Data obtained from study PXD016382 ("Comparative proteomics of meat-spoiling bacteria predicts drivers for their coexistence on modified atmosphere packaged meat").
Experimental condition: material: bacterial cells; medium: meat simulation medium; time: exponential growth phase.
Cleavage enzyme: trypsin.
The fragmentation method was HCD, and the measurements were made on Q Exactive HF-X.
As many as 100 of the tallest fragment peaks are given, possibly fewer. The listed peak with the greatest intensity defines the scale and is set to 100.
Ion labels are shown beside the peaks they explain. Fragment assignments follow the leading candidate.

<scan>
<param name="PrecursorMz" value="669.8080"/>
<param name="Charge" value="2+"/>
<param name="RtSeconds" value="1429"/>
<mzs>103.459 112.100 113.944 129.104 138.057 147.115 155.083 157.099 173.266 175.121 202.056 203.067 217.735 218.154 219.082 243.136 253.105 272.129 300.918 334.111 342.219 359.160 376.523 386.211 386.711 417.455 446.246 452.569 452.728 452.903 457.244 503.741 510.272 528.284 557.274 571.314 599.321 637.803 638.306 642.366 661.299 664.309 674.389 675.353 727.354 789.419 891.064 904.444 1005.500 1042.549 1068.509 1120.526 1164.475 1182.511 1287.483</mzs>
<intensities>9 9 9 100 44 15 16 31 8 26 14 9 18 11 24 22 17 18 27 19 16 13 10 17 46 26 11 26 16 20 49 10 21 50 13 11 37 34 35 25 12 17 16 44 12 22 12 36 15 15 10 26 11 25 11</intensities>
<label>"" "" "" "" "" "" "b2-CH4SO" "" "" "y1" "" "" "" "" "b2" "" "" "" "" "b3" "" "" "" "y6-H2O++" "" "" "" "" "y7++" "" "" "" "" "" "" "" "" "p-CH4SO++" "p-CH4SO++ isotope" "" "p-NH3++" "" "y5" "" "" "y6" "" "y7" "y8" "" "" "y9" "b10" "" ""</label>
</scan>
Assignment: AM(+15.99)DTN(+0.98)DIEKER
Confidence in the match: confident
Formula: C52H87N15O24S; Calculated mass: 1337.5769 Da; Mass error: +18.3 ppm; Intensity explained: 27%; Backbone bonds with an ion: 6 of 10; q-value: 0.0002; Observed mass: 1337.601 Da; Order not fixed by the main ion series: A1-M2, I7-E10